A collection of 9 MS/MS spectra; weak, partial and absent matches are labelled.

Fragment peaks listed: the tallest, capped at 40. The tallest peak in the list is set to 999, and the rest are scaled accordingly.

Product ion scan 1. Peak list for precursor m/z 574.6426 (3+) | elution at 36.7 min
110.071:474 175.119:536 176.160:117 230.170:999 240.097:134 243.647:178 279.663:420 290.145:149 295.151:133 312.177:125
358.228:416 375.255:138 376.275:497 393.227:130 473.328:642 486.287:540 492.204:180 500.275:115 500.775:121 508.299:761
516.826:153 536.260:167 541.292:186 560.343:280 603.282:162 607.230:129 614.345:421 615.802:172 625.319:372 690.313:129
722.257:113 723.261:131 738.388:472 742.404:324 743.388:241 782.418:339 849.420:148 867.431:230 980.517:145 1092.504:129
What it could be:
  (tmt)-QQQQQQQQHRR - 75%
Observed mass: 1720.906 Da
Peaks accounted for:
Imm-H	110.071
y1	175.119
tag ion	230.170
b1	358.228
b2	486.287
b3	614.345
b4	742.404
y7	980.517

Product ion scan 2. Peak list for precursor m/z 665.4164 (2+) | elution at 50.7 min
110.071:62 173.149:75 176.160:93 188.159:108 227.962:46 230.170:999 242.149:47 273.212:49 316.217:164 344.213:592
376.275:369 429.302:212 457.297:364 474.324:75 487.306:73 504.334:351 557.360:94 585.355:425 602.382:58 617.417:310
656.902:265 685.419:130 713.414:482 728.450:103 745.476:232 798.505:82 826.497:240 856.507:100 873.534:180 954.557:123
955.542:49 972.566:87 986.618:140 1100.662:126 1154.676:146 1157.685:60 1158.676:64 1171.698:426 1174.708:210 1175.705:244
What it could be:
  (tmt)-AAAAAAGLAGK(tmt) - 55%
Observed mass: 1328.818 Da
Peaks accounted for:
tag ion	230.170
int. AGL	242.149
a1	273.212
y1	376.275
y3-NH3	487.306
y3	504.334
a5	557.360
b5	585.355
y4	617.417
p-NH3^2	656.902
a7	685.419
b7	713.414
y6-NH3	728.450
y6	745.476
a8	798.505
b8	826.497
b10	954.557

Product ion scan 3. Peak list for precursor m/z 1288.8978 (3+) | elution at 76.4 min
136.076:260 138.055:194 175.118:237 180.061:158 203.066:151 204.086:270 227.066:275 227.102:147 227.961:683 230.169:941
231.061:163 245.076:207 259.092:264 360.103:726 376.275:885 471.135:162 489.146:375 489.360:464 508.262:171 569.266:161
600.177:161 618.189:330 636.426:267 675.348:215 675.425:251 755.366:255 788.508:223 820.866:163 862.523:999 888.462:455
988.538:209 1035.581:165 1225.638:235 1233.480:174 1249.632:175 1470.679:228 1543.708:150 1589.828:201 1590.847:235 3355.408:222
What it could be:
  (ac)-SDDEEYTSSEEEEVVEETREETGEGDPEFIK(tmt) - 90%
Chemical formula: C158[13C]4H243N36[15N]O72
Matched intensity: 56%
Protein: Isoform 7 of Troponin T, skeletal muscle (up, P19351-7)
Observed mass: 3863.672 Da
Peaks accounted for:
Imm-Y	136.076
int. DD-CO	203.066
b2-H2O	227.066
int. PE	227.102
tag ion	230.169
int. DD	231.061
b2	245.076
int. EE	259.092
b3	360.103
y1	376.275
b4-H2O	471.135
b4	489.146
y2	489.360
b5-H2O	600.177
b5	618.189
y3	636.426
y5	862.523

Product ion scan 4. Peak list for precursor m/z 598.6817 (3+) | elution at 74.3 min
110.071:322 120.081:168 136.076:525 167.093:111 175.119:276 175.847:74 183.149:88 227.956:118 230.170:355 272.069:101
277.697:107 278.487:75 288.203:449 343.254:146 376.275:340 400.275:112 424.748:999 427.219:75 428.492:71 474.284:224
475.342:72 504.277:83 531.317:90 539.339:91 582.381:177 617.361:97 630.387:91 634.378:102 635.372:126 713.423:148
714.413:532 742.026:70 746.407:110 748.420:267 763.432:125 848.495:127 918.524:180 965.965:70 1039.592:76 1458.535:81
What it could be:
  (tmt)-AVFSNLGIQC(cam)VK(tmt) - 98%
Chemical formula: C75[13C]8H138N18[15N]2O21S
Matched intensity: 28%
Protein: Embryonic polarity protein dorsal (dl, P15330)
Observed mass: 1793.023 Da
Peaks accounted for:
Imm-F	120.081
tag ion	230.170
y1	376.275
b2	400.275
y2	475.342
y3-H2O	617.361
b4	634.378
y3	635.372
y4-NH3	746.407
b5	748.420
y4	763.432
b7	918.524

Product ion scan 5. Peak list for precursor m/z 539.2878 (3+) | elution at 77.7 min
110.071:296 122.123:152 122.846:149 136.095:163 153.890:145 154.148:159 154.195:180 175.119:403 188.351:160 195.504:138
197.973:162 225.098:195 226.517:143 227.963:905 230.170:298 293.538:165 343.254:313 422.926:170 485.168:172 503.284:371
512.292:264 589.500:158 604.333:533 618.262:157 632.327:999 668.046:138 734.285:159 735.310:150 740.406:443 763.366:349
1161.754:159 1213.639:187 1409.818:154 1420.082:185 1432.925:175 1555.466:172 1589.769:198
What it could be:
  (tmt)-IC(cam)EMLDLSHIR - 95%
Chemical formula: C66[13C]4H119N18[15N]O20S2
Matched intensity: 47%
Protein: Protein Pixie (pix, Q9VSS1)
Observed mass: 1614.842 Da
Peaks accounted for:
Imm-H	110.071
y1	175.119
int. SH	225.098
tag ion	230.170
b1	343.254
b2	503.284
y4	512.292
a3	604.333
b3	632.327
y6	740.406
b4	763.366

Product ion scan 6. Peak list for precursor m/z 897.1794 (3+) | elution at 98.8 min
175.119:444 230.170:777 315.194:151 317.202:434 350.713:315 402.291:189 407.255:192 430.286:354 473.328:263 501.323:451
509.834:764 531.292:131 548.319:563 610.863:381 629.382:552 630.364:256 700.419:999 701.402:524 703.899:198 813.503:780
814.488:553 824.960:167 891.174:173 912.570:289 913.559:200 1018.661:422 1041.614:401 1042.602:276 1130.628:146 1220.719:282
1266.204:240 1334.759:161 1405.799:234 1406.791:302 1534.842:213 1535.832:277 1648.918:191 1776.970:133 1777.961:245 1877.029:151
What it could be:
  (tmt)-SIAQALVELEANSDLK(tmt)PYLR picked at isotope +1 - 90%
Chemical formula: C115[13C]8H204N28[15N]2O36
Matched intensity: 72%
Observed mass: 2688.516 Da (M+1 peak)
Peaks accounted for:
y1	175.119
tag ion	230.170
b1	317.202
a2	402.291
b2	430.286
a3	473.328
b3	501.323
y6^2	509.834
y4-NH3	531.292
y4	548.319
y8^2	610.863
b4	629.382
b5	700.419
b6	813.503
p-NH3^3	891.174
b7	912.570
y6	1018.661
b8	1041.614
y8	1220.719
y9	1334.759
y10	1405.799
y10+i	1406.791
y11	1534.842
y13	1776.970
y13+i	1777.961

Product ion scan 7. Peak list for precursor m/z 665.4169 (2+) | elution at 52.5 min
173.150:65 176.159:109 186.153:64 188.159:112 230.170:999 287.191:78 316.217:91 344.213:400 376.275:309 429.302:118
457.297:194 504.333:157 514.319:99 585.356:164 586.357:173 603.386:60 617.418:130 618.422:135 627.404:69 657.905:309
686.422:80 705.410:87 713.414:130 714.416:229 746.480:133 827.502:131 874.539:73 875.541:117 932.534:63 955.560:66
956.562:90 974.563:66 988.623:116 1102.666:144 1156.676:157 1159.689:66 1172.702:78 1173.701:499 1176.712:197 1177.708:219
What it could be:
  (tmt)-AAAAAAGLAGK(tmt) - 80%
Observed mass: 1328.819 Da
Peaks accounted for:
tag ion	230.170
y1	376.275
y3	504.333
b4	514.319
b5	585.356
y4	617.418
b7	713.414

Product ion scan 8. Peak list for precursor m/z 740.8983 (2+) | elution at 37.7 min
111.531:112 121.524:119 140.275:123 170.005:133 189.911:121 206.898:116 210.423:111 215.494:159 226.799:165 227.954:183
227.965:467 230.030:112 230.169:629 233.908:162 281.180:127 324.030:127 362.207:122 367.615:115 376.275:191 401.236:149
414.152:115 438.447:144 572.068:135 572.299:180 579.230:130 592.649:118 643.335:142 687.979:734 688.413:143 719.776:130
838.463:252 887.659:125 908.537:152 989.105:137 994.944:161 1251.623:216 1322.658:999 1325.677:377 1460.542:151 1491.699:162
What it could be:
  (tmt)-GGGGGGAGGAGGYK(tmt) - 80%
Observed mass: 1479.782 Da
Peaks accounted for:
tag ion	230.169
y1	376.275
b3	401.236
b6	572.299
b7	643.335
y7	838.463

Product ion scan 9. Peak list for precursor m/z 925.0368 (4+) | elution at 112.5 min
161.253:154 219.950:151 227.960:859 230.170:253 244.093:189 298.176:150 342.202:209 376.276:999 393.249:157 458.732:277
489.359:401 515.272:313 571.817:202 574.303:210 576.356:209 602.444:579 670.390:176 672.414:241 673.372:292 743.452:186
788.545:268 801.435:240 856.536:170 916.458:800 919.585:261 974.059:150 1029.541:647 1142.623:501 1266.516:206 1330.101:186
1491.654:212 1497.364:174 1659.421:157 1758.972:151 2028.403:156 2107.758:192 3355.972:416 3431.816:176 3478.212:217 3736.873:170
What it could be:
  (tmt)-SQEVQDLLLLDVTPLSLGIETAGGVMSVLIK(tmt) - 90%
Chemical formula: C160[13C]8H288N36[15N]2O51S
Matched intensity: 51%
Protein: Heat shock 70 kDa protein cognate 4 (Hsc70-4, P11147)
Observed mass: 3696.118 Da
Peaks accounted for:
tag ion	230.170
int. QD	244.093
int. VTP	298.176
int. DLL	342.202
y1	376.276
y2	489.359
b3	574.303
y3	602.444
b4	673.372
y5	788.545
b5	801.435
b6	916.458
y6	919.585
b7	1029.541
b8	1142.623

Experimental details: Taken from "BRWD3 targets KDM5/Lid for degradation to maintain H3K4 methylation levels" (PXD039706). Source species: Drosophila melanogaster. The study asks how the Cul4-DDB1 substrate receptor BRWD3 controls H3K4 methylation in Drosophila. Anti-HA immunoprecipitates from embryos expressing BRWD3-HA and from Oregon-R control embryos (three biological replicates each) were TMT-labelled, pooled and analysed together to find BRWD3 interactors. Recorded for this sample: material: embryos; time: 18-24 h after egg laying; extract: anti-HA immunoprecipitation; mixed conditions: BRWD3-HA IP and Oregon-R control IP, 3 replicates each. The enzyme used for digestion was trypsin. Mass spectrometer: Orbitrap Fusion. Fragmentation method: HCD.